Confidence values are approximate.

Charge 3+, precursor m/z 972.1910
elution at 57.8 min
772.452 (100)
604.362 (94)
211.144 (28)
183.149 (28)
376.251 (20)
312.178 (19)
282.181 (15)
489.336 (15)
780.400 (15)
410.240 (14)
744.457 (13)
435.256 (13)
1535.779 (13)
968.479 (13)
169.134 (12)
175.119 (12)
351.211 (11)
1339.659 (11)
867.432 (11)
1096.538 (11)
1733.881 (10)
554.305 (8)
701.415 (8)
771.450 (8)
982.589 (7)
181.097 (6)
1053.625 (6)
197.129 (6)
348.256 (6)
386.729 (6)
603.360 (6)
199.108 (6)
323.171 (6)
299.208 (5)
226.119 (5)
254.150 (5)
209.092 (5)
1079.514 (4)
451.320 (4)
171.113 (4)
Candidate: (+304.21)-ALDPAPLAQPTPVGSVQTSPELEHR
Certainty: confident
Monoisotopic mass: 2913.5521 Da
Bonds covered: 17 of 24
From protein: Transmembrane protein 266 (Tmem266, D3ZYW8)
Position in protein: 456-480
Precursor neutral mass: 2913.551 Da
Peak identities: {"PV-CO internal": 169.134, "PT-CO internal": 171.113, "y1": 175.119, "PT-H2O internal": 181.097, "PL-CO internal": 183.149, "PV internal": 197.129, "PT internal": 199.108, "PL internal": 211.144, "QP internal": 226.119, "PVG internal": 254.150, "APL internal": 282.181, "y2": 312.178, "a1": 348.256, "b1": 376.251, "PLAQ internal": 410.240, "b2": 489.336, "y4": 554.305, "b3": 604.362, "b4": 701.415, "a5": 744.457, "b5": 772.452, "y6": 780.400, "y7": 867.432, "y8": 968.479, "b7": 982.589, "b8": 1053.625, "y9-NH3": 1079.514, "y9": 1096.538, "y12": 1339.659, "y14": 1535.779, "y16": 1733.881}

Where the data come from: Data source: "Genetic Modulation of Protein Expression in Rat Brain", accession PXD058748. The sample derives from Rattus norvegicus. Experimental condition: material: whole brain. Digested with trypsin. Instrument: Orbitrap Fusion (fragmentation by HCD).